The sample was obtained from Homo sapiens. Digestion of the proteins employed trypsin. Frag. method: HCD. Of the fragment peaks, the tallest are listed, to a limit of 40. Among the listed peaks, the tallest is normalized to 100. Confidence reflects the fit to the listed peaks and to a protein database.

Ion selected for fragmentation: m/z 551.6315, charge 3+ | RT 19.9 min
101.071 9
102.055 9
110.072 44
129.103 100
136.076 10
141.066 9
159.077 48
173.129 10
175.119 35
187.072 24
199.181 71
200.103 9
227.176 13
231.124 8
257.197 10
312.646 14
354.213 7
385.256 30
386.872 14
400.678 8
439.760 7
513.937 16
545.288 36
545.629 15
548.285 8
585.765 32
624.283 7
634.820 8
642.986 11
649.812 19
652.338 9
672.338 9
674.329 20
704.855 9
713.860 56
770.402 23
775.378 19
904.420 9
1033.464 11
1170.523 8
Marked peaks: 175.119 y1 +R, 385.256 y3 +PL, 545.288 y4 +C[+57.0215], 674.329 y5 +E, 775.378 y6 +T, 904.420 y7 +E, 1033.464 y8 +E, 1170.523 y9 +H, 585.765 y9^2, 649.812 y10^2 +K, 713.860 y11^2 +K, 770.402 y12^2 +L, 513.937 y12^3, 227.176 b2 +LL, 439.760 b7^2, 634.820 b10^2 +TEC[+57.0215], 704.855 y11-H2O^2, 199.181 a2, 545.629 precursor-H2O^3, 257.197 KK internal, 102.055 immonium E, 110.072 immonium H
Peptide call: LLKKHEETEC[+57.0215]PLR
Confidence: high, 99%
Elemental formula: C71H121N21O22S
Organism: Homo sapiens
Neutral mass: 1651.873 Da
Stretches of unproven order: P11-L12